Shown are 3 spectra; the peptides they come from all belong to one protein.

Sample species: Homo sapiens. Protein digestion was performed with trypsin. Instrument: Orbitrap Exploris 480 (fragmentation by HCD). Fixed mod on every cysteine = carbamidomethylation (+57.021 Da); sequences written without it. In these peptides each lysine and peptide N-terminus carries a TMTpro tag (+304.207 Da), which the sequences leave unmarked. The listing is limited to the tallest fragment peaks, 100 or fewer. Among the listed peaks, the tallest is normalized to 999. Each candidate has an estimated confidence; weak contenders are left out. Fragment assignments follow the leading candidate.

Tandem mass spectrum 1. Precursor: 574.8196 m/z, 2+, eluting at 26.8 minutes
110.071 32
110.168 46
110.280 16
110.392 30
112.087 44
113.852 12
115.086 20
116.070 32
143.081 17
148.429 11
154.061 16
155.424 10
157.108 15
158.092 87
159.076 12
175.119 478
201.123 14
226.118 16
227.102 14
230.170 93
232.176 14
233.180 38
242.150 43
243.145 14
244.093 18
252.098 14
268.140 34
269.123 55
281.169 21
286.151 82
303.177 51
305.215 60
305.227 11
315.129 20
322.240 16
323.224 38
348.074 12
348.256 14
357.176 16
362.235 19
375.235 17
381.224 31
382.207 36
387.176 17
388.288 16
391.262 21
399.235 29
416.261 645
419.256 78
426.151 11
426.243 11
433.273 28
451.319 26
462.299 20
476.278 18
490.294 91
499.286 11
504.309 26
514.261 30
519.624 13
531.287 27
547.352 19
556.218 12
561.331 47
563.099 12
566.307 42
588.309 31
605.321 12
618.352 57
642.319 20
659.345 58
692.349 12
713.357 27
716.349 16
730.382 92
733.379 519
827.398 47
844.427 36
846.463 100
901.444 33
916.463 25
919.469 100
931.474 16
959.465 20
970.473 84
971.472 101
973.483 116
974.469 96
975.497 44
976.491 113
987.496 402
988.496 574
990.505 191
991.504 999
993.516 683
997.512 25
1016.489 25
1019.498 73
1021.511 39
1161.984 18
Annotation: 175.119 [y1 +R] | 303.177 [y2 +Q] | 416.261 [y3 +L] | 531.287 [y4 +D] | 588.309 [y5 +G] | 659.345 [y6 +A] | 730.382 [y7 +A] | 419.256 [b1 +N] | 490.294 [b2 +A] | 561.331 [b3 +A] | 618.352 [b4 +G] | 733.379 [b5 +D] | 846.463 [b6 +L] | 157.108 [y1-18] | 158.092 [y1-17] | 286.151 [y2-17] | 399.235 [y3-17] | 514.261 [y4-17] | 642.319 [y6-17] | 713.357 [y7-17] | 716.349 [b5-17] | 391.262 [a1] | 462.299 [a2] | 566.307 [precursor-17^2] | 244.093 [internal-AGD] | 315.129 [internal-AAGD] | 357.176 [internal-DLQ] | 112.087 [imm(R-17)] | 305.215 [intact tag]
Peptide matches:
#1 NAAGDLQR, confident

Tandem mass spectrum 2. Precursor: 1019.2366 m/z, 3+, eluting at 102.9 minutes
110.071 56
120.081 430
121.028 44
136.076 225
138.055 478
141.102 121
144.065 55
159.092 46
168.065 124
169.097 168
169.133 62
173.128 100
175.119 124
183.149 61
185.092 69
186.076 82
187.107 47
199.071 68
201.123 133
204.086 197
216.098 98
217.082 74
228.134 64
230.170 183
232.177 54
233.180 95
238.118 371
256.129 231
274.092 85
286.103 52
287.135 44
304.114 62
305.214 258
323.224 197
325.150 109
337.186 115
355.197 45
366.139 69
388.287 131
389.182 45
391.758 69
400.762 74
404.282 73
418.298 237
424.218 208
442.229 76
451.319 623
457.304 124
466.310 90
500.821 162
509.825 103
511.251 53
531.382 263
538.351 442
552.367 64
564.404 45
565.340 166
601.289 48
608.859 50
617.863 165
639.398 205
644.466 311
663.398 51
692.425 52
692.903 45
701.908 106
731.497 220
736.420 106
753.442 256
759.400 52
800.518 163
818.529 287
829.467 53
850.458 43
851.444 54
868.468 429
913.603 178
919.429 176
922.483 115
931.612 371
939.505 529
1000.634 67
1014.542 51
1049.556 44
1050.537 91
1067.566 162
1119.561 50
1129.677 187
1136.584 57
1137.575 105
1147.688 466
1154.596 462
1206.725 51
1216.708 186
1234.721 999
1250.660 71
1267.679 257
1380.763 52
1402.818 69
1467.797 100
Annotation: 451.319 [y1 +K] | 538.351 [y2 +S] | 639.398 [y3 +T] | 753.442 [y4 +N] | 868.468 [y5 +D] | 939.505 [y6 +A] | 1067.566 [y7 +Q] | 1154.596 [y8 +S] | 1267.679 [y9 +L] | 1380.763 [y10 +I] | 1467.797 [y11 +S] | 418.298 [b1 +L] | 531.382 [b2 +L] | 644.466 [b3 +I] | 731.497 [b4 +S] | 818.529 [b5 +S] | 931.612 [b6 +L] | 1147.688 [b8 +SE] | 1234.721 [b9 +S] | 1402.818 [b11 +PA] | 736.420 [y4-17] | 850.458 [y5-18] | 851.444 [y5-17] | 922.483 [y6-17] | 1049.556 [y7-18] | 1050.537 [y7-17] | 1136.584 [y8-18] | 1137.575 [y8-17] | 1250.660 [y9-17] | 800.518 [b5-18] | 913.603 [b6-18] | 1000.634 [b7-18] | 1129.677 [b8-18] | 1216.708 [b9-18] | 1206.725 [a9] | 141.102 [internal-PA-28] | 169.097 [internal-PA] | 173.128 [internal-IS-28] | 185.092 [internal-SP] | 187.107 [internal-SV] | 199.071 [internal-SE-18] | 201.123 [internal-IS] | 216.098 [internal-SQ] | 217.082 [internal-SE] | 238.118 [internal-SPA-18] | 256.129 [internal-SPA] | 286.103 [internal-SES-18] | 287.135 [internal-SQA] | 304.114 [internal-SES] | 355.197 [internal-PASV] | 442.229 [internal-PASVS] | 305.214 [intact tag]
Peptide matches:
#1 LLISSLSESPASVSILSQADNTSK, confident

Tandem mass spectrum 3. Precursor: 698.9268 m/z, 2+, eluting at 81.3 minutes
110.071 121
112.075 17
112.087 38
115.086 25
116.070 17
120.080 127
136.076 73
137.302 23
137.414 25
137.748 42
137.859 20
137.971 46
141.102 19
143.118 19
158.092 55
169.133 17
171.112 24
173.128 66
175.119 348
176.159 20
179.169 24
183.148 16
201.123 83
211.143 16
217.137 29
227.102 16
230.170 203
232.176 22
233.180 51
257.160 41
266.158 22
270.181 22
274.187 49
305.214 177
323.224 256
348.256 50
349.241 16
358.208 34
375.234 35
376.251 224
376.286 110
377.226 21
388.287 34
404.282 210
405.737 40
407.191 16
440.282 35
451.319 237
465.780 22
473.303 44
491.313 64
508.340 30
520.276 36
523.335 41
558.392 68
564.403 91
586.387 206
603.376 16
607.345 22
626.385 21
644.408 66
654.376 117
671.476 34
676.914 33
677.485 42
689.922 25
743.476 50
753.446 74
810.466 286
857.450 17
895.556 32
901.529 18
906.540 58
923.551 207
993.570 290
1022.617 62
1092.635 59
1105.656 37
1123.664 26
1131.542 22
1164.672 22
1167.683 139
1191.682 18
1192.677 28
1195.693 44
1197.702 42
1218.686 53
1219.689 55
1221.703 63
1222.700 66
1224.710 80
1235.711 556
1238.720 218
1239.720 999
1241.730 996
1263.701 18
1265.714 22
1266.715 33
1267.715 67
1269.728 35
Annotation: 175.119 [y1 +R] | 274.187 [y2 +V] | 375.234 [y3 +T] | 644.408 [y6 +GLV] | 743.476 [y7 +V] | 906.540 [y8 +Y] | 993.570 [y9 +S] | 404.282 [b1 +V] | 491.313 [b2 +S] | 654.376 [b3 +Y] | 753.446 [b4 +V] | 810.466 [b5 +G] | 923.551 [b6 +L] | 1022.617 [b7 +V] | 1123.664 [b8 +T] | 158.092 [y1-17] | 257.160 [y2-17] | 358.208 [y3-17] | 473.303 [b2-18] | 1105.656 [b8-18] | 376.286 [a1] | 626.385 [a3] | 895.556 [a6] | 689.922 [precursor-18^2] | 270.181 [internal-VGL] | 407.191 [internal-SYVG] | 112.087 [imm(R-17)] | 136.076 [imm(Y)] | 305.214 [intact tag]
Peptide matches:
#1 VSYVGLVTVR, confident

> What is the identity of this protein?
IgGFc-binding protein (FCGBP, Q9Y6R7).